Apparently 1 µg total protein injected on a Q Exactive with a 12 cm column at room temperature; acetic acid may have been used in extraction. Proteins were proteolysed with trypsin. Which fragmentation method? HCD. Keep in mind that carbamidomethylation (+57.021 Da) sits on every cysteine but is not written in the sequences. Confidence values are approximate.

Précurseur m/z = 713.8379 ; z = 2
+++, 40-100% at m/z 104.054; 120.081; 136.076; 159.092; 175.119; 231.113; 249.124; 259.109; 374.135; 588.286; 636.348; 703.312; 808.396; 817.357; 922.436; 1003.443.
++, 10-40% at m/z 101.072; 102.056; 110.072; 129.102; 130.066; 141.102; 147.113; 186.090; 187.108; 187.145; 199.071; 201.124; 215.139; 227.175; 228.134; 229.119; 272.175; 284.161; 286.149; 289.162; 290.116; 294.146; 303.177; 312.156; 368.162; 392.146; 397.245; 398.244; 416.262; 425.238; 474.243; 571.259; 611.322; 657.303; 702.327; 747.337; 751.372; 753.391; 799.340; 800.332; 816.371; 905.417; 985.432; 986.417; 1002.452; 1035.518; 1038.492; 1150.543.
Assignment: EFDLNGDGYIQR (99%)
Modified residues: none
Elemental formula: C62H91N17O22
Monoisotopic mass: 1425.6525 Da
Error: +6.2 ppm
Matched intensity: 45%
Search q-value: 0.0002
Neutral mass: 1425.661 Da
Assignments:
imm Q: 101.072
a1+: 102.056
imm F: 120.081
imm Y: 136.076
y1+: 175.119
DL-CO internal: 201.124
LN internal: 228.134
DL internal: 229.119
a2+: 249.124
b2-H2O+: 259.109
y2-NH3+: 286.149
y2+: 303.177
b3-H2O+: 374.135
b3+: 392.146
y3+: 416.262
y5+: 636.348
y6+: 751.372
y7+: 808.396
y8-NH3+: 905.417
y8+: 922.436
y9+: 1035.518
y10+: 1150.543